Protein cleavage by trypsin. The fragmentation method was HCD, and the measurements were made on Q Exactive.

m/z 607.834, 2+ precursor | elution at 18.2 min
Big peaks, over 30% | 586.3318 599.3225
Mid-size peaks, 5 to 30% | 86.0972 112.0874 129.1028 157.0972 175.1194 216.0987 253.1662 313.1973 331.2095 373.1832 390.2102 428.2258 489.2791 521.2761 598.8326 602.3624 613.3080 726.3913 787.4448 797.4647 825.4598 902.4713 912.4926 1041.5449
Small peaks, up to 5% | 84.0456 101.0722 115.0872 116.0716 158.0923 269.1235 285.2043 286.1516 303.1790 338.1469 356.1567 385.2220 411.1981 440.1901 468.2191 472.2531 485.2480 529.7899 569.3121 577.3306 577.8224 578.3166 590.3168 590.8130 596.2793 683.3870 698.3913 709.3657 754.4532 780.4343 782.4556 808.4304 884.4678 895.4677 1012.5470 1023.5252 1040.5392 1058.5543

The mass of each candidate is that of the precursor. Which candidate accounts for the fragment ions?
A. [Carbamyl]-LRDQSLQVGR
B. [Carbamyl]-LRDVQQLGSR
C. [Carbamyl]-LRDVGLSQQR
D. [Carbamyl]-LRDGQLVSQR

Candidate D, [Carbamyl]-LRDGQLVSQR.

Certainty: 90%
Interpreted peaks: 175.1194 y1, 303.1790 y2, 390.2102 y3, 489.2791 y4, 602.3624 y5, 787.4448 y7, 902.4713 y8, 529.7899 y9++, 157.0972 b1, 313.1973 b2, 428.2258 b3, 485.2480 b4, 613.3080 b5, 726.3913 b6, 825.4598 b7, 912.4926 b8, 158.0923 y1-NH3, 286.1516 y2-NH3, 373.1832 y3-NH3, 472.2531 y4-NH3, 385.2220 y7-H2O++, 884.4678 y8-H2O, 1041.5449 y9-NH3, 521.2761 y9-NH3++, 411.1981 b3-NH3, 468.2191 b4-NH3, 596.2793 b5-NH3, 709.3657 b6-NH3, 808.4304 b7-NH3, 895.4677 b8-NH3, 1023.5252 b9-NH3, 129.1028 a1, 285.2043 a2, 698.3913 a6, 797.4647 a7, 598.8326 precursor-H2O++, 599.3225 precursor-NH3++, 216.0987 int SQ, 84.0456 Imm-Q-NH3, 86.0972 Imm-L/I, 101.0722 Imm-Q, 112.0874 Imm-R-NH3